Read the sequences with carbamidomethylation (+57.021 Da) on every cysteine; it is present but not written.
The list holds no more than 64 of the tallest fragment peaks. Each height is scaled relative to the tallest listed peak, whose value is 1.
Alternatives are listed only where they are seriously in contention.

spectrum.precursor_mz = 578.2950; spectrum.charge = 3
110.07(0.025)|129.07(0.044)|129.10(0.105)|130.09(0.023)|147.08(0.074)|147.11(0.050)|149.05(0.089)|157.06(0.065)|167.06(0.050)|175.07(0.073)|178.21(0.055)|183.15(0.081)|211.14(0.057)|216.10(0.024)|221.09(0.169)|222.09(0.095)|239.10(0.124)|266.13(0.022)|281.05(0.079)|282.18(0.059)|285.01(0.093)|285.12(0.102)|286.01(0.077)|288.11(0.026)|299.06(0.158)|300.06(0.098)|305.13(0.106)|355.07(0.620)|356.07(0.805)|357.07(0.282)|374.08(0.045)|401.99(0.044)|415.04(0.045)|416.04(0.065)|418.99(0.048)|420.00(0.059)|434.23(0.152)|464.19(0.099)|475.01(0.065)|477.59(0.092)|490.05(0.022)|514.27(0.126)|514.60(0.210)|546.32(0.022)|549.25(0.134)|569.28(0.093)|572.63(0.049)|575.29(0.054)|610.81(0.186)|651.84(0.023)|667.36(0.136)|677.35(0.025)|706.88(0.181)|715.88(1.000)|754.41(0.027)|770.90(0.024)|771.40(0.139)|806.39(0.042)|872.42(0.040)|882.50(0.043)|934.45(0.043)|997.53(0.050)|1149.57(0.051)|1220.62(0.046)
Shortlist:
1. SSQPLASKQEKDGTEK	near certain, 99%
PTMs: none
Formula: C71H121N21O29
Calculated mass: 1731.8639 Da
Precursor error: -0.4 ppm
Share of listed intensity explained: 41%
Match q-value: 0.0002
Observed mass: 1731.863 Da
Order not fixed by the main ion series: S7-K8, G13-E15
Labelled peaks:
y13++ 715.88
y11++ 610.81
y13-H2O++ 706.88
y4 434.23
y14-NH3++ 771.40
y12++ 667.36
y5 549.25
y1-H2O 129.10
b3-H2O 285.12
y13+++ 477.59
a2 147.08
b2 175.07
b2-H2O 157.06
int PLA 282.18
y10++ 575.29
y10 1149.57
y1 147.11
precursor-NH3+++ 572.63
y11 1220.62
y8 934.45
y7 806.39
y6 677.35
y14-H2O++ 770.90
y1-NH3 130.09
y5-H2O++ 266.13

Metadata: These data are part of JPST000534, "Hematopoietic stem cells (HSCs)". Taxon: Mus musculus. Sample details: material: hematopoietic stem cells. For digestion, trypsin was used. Acquired on Orbitrap Fusion Lumos.